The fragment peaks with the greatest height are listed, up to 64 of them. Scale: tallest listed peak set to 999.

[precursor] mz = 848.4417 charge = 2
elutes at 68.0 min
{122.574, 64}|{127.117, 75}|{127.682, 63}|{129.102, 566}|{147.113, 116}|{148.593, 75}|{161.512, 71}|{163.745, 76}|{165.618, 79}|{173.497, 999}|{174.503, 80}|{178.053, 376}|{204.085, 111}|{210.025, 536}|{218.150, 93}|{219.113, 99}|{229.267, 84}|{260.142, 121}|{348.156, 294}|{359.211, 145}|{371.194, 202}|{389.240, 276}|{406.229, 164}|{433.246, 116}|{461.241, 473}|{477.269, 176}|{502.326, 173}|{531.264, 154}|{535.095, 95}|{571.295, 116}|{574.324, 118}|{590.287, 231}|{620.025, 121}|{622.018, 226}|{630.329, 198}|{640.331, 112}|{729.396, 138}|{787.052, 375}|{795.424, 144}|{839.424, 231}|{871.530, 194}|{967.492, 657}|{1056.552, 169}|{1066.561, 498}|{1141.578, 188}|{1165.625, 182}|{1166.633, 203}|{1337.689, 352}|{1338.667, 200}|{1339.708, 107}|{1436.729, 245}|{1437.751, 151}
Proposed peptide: KMVGDVVGAQAYASTAK [firm, 99%]
PTMs: none
Calculated monoisotopic mass: 1694.8662 Da
Matched intensity: 43%
Backbone bonds with an ion: 11 of 16
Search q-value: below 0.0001
Taxon: Mus musculus
Order not fixed by the main ion series: K1-M2, G4-D5, G8-A9, Q10-A11, S14-T15
Peak assignments: y1-H2O = 129.10, y1 = 147.11, y2 = 218.15, b2 = 260.14, b3 = 359.21, internal-VGDV = 371.19, y4 = 406.23, y5 = 477.27, b5 = 531.26, b6 = 630.33, y6 = 640.33, b7 = 729.40, y8 = 839.42, y10 = 967.49, b11 = 1056.55, y11 = 1066.56, y12 = 1165.63, y12 M+1 = 1166.63, y14 = 1337.69, y15 = 1436.73

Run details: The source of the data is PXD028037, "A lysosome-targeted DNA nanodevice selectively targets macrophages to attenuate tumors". The sample was prepared from Mus musculus. Proteolysis: trypsin. Instrument = Orbitrap Fusion Lumos; fragmentation = HCD.